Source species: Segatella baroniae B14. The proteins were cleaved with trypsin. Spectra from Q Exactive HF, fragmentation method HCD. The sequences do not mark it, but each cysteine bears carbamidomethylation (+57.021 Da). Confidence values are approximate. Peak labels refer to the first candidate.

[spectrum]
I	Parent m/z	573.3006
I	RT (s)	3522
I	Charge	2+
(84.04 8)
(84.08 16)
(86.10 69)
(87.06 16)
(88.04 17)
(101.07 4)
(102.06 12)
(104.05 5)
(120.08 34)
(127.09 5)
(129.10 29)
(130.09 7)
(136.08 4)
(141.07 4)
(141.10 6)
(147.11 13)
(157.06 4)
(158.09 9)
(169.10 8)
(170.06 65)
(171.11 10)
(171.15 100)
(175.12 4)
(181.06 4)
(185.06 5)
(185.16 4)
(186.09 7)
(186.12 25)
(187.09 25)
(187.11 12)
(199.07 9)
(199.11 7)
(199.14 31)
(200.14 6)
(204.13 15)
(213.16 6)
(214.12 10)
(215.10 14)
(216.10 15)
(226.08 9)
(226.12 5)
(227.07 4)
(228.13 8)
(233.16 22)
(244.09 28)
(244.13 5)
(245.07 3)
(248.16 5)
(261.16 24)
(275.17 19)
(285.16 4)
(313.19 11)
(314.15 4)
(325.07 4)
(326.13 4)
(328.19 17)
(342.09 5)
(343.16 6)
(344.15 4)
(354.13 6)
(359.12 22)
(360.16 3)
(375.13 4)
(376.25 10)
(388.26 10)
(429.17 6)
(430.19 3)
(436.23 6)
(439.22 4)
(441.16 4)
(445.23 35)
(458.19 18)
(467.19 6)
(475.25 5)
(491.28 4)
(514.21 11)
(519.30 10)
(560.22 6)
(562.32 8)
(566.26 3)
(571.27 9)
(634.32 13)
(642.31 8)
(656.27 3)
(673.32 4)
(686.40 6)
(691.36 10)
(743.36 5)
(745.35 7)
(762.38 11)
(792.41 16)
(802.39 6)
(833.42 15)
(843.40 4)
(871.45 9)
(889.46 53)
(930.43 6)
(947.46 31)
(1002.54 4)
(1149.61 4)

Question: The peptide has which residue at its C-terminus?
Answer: It is lysine (K).

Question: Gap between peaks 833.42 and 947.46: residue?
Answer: The distance between the peaks is 114.04, which fits the residue mass of asparagine (N), 114.04.

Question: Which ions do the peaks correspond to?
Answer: 147.11 (y1 +K), 204.13 (y2 +G), 275.17 (y3 +A), 388.26 (y4 +L), 519.30 (y5 +M), 634.32 (y6 +D), 762.38 (y7 +Q), 833.42 (y8 +A), 947.46 (y9 +N), 199.14 (b2 +VV), 313.19 (b3 +N), 129.10 (y1-H2O), 130.09 (y1-NH3), 186.12 (y2-H2O), 187.11 (y2-NH3), 745.35 (y7-NH3), 930.43 (y9-NH3), 171.15 (a2), 285.16 (int. VNA), 314.15 (int. NAQ), 360.16 (int. DML), 375.13 (int. QDM), 429.17 (int. NAQD), 84.04 (Imm-Q-NH3), 84.08 (Imm-K-NH3), 86.10 (Imm-L/I), 87.06 (Imm-N), 88.04 (Imm-D), 101.07 (Imm-Q), 104.05 (Imm-M)

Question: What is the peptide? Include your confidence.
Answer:
#1 VVNAQDMLAGK (99%)